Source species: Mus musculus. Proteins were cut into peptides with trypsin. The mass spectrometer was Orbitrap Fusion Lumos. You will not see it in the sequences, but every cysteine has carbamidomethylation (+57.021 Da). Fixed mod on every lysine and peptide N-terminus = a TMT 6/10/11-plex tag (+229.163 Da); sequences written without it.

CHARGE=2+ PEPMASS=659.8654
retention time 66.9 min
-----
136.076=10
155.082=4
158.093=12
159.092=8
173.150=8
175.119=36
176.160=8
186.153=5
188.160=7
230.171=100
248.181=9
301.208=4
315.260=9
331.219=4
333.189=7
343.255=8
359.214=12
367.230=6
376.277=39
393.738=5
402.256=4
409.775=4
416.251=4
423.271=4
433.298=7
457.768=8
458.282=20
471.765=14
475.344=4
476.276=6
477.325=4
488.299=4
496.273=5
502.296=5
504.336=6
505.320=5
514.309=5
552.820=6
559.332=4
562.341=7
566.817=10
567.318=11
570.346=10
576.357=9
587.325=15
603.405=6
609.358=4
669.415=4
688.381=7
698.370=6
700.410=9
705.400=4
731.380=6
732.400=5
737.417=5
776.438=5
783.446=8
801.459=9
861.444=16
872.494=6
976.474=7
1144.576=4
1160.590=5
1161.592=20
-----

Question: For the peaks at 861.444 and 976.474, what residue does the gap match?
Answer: Delta = 115.030; match: aspartate (D) (residue mass 115.027).

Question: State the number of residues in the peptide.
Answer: The peptide is 10 residues long.

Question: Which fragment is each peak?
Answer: y1-NH3 = 158.093; y1 = 175.119; intact tag = 230.171; a1 = 315.260; y3 = 333.189; b1 = 343.255; b2 = 458.282; a3 = 559.332; b3 = 587.325; b4 = 700.410; y7 = 732.400; b5-H2O = 783.446; b5 = 801.459; y8 = 861.444; b6 = 872.494; y9 = 976.474

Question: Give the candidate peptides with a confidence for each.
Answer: {"LDQ(deam)LTANSAR": "confident, 99%"}

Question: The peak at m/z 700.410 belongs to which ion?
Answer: For m/z 700.410, the assignment is b4: the first 4 residues (LDQL), charge 1+.

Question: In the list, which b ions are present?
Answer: b1, b2, b3, b4, b5 and b6.

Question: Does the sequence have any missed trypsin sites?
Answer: No site was missed.

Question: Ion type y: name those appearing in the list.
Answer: y1, y3, y7, y8 and y9.